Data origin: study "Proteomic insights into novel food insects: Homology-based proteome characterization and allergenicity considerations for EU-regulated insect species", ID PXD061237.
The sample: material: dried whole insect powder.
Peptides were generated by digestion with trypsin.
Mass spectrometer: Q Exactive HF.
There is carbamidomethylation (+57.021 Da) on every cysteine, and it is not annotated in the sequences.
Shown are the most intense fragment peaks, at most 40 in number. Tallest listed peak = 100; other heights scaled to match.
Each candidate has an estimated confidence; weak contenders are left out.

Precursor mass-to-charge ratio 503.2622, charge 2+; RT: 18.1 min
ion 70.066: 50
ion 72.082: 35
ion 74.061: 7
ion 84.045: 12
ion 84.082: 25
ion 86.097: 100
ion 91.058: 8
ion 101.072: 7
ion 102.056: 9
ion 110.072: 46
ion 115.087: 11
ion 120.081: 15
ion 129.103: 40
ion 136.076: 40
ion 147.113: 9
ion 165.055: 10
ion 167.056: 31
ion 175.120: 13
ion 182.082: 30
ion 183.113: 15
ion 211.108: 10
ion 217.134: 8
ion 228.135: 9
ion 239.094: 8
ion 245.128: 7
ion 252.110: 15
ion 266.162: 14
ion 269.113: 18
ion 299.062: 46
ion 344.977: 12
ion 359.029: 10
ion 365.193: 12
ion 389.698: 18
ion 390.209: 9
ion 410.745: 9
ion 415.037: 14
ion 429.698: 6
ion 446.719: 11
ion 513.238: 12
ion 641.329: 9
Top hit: LNHKPFSY
ID confidence: confident, 99%
Mods: none
Calculated mass: 1004.5080 Da
Matched intensity: 58%
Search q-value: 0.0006
Cleavage: one end was not made by the enzyme
Order taken from the database: P5-F6
Labelled peaks: 182.082 -> y1 +Y, 269.113 -> y2 +S, 513.238 -> y4 +PF, 641.329 -> y5 +K, 389.698 -> y6++ +H, 446.719 -> y7++ +N, 228.135 -> b2 +LN, 365.193 -> b3 +H, 211.108 -> b2-NH3, 217.134 -> int. PF-CO, 245.128 -> int. PF, 252.110 -> int. NH, 266.162 -> int. HK, 70.066 -> imm P, 84.082 -> imm K-NH3, 86.097 -> imm L/I, 110.072 -> imm H, 120.081 -> imm F, 136.076 -> imm Y